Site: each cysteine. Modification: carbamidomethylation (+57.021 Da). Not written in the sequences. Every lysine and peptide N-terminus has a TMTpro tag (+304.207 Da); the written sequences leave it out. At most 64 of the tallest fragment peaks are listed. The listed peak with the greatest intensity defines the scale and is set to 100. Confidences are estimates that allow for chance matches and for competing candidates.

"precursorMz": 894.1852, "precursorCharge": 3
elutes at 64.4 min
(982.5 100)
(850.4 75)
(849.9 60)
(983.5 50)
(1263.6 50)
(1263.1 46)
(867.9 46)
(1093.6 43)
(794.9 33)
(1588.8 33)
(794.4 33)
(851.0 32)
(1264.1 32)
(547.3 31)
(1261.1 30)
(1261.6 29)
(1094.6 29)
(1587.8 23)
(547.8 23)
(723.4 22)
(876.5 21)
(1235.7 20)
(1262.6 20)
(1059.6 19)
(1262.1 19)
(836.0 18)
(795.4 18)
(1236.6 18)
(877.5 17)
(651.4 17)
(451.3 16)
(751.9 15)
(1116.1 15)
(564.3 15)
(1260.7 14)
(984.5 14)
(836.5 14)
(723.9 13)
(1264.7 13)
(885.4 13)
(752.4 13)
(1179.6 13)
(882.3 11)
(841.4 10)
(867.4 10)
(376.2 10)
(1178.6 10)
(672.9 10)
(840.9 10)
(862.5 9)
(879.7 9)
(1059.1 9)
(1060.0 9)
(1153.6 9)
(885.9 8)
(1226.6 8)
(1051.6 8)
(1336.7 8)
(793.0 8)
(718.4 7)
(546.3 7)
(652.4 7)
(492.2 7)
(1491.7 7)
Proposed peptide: ASTPKPPGTGPVPSFAEK (confidence 99%)
PTMs: only the fixed ones
Molecular formula: C104[13C]21H201N23[15N]6O34
Monoisotopic mass: 2679.5417 Da
Precursor error: -3.0 ppm
Matched intensity: 47%
Bond coverage: 11 of 17
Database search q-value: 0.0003
Peak labels: y6 (982.5); b12^2 (850.4); y6 isotope (983.5); b5 (1093.6); y13^2 (794.9); b5^2 (547.3); b5 isotope (1094.6); y13 (1587.8); b9^2 (723.4); y9 (1235.7); y15^2 (1059.6); y9 isotope (1236.6); y3 (651.4); y1 (451.3); b10^2 (751.9); b17^2 (1116.1); b3 (564.3); y5 (885.4); y5-H2O (867.4); b1 (376.2); y8 (1178.6); b8^2 (672.9); y17^2 (1153.6); b16^2 (1051.6); y10 (1336.7); b3-H2O (546.3); y3 isotope (652.4); y6^2 (492.2)

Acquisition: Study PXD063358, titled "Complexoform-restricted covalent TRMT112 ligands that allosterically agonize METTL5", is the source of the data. Organism of origin: Homo sapiens. Sample conditions: strain: Ramos; material: cells; extract: streptavidin enrichment of probe-labelled proteins (protein-directed ABPP); method: TMT multiplex, MS3, Orbitrap; multiplexed conditions: DMSO or competitors FWG-1A, FWG-1B, FWG-2A, FWG-2B (50 µM, 3 h) followed by alkyne probes FWG-3A, FWG-3B, FWG-4A, FWG-4B (10 µM, 1 h); fraction: 09. The protease used was trypsin. Note that fragmentation was by CID. Low-resolution MS/MS; allow 0.5 m/z on fragment masses.